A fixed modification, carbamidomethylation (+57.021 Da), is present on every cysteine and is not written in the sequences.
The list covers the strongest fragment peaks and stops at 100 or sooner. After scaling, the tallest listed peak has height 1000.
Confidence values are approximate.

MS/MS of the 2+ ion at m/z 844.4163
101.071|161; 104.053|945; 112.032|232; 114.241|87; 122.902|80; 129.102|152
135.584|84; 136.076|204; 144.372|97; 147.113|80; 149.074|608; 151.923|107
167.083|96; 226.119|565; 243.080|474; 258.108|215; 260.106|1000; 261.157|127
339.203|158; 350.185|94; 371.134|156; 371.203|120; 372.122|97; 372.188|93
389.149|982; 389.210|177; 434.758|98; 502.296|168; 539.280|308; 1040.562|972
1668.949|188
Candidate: MQEMQPQIAEIQNK (99%)
Calculated mass: 1686.8069 Da | Intensity explained: 78% | Bond coverage: 7 of 13 | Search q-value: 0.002 | Precursor neutral mass: 1686.818 Da
Ions assigned: 101.07 [immonium Q], 104.05 [immonium M], 129.10 [y1-H2O], 147.11 [y1], 226.12 [int(QP)], 243.08 [b2-NH3], 258.11 [int(QE)], 260.11 [b2], 261.16 [y2], 339.20 [int(PQI)], 371.13 [b3-H2O], 371.20 [y3-H2O], 372.12 [b3-NH3], 372.19 [y3-NH3], 389.15 [b3], 389.21 [y3], 502.30 [y4], 539.28 [int(PQIAE)], 1040.56 [y9]

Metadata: The sample: organism: Treponema pedis; material: cell pellet. The digestion used trypsin. Note that the instrument was Q Exactive.